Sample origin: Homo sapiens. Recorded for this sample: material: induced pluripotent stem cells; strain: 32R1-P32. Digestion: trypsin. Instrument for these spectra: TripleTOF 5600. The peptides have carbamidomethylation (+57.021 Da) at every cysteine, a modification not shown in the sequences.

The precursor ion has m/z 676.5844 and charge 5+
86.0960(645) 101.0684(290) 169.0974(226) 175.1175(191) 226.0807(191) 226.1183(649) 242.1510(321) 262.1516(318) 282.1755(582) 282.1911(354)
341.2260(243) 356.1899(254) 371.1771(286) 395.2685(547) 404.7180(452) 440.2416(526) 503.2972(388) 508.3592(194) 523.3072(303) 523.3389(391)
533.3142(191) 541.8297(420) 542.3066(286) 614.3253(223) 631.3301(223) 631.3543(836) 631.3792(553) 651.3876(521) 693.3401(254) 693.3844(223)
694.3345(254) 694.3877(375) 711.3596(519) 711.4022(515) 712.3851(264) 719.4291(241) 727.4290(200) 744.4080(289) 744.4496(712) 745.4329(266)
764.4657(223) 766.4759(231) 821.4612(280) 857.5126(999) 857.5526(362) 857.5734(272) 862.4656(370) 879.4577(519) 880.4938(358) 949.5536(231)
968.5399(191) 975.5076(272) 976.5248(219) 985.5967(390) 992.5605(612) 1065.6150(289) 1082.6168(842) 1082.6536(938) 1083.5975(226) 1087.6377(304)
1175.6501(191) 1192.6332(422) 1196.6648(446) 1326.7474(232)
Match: QVIQQNPALLPALLQQLGQENPQLLQQISR (confidence 90%)
PTMs: none
Molecular formula: C149H252N44O45
Calculated mass: 3377.8783 Da
Precursor error: +2.2 ppm
Explained intensity: 41%
Bonds covered: 11 of 29
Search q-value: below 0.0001
Protein match: UV excision repair protein RAD23 homolog A (RAD23A, P54725)
Position in protein: 246-275
Neutral mass: 3377.886 Da
Explained peaks:
86.0960 imm L/I
175.1175 y1
262.1516 y2
395.2685 internal PALL
503.2972 y4
533.3142 y9-NH3 2+
541.8297 y9 2+
614.3253 y5-NH3
631.3543 y5
651.3876 internal PALLQQ
744.4496 y6
857.5126 y7
879.4577 b8
968.5399 y8-NH3
975.5076 b9-NH3
985.5967 y8
992.5605 b9
1065.6150 y9-NH3
1082.6168 y9
1087.6377 b10-H2O
1196.6648 y10